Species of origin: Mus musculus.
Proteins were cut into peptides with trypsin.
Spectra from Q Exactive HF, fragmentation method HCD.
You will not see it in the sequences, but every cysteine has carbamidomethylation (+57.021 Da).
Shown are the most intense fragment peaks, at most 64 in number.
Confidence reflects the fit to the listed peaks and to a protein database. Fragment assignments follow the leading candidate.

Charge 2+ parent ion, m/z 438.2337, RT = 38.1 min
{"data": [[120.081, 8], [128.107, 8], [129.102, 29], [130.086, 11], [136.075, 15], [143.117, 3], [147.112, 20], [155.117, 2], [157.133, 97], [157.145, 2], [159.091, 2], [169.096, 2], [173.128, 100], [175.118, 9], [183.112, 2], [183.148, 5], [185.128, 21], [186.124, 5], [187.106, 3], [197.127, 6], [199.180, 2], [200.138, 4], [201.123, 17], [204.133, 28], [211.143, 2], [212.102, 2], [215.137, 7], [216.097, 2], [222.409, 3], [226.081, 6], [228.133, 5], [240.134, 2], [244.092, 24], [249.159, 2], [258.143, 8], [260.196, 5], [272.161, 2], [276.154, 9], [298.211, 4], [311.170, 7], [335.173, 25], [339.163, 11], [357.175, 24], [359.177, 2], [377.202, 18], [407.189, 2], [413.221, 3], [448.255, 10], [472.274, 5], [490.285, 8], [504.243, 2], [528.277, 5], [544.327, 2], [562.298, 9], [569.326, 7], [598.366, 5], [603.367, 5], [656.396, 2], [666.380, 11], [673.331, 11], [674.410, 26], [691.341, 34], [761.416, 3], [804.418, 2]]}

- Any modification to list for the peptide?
  None to report.

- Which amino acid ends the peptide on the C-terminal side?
  Lysine, written K.

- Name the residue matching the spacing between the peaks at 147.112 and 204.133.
  The separation is 57.021, consistent with glycine (G) at residue mass 57.021.

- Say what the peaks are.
  147.112 (y1) | 204.133 (y2) | 335.173 (y3) | 448.255 (y4) | 562.298 (y5) | 691.341 (y6) | 804.418 (y7) | 185.128 (b2) | 129.102 (y1-H2O) | 130.086 (y1-NH3) | 186.124 (y2-H2O) | 187.106 (y2-NH3) | 673.331 (y6-H2O) | 157.133 (a2) | 339.163 (internal-IEN-H2O) | 357.175 (internal-IEN)

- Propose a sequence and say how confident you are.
  #1 AIENLMGK (confidence 99%)
Likely interfering peptide: TVALLTEK (2+, m/z 437.76): 201.123 (b2) | 272.161 (b3) | 276.154 (y2) | 377.202 (y3) | 490.285 (y4) | 603.367 (y5)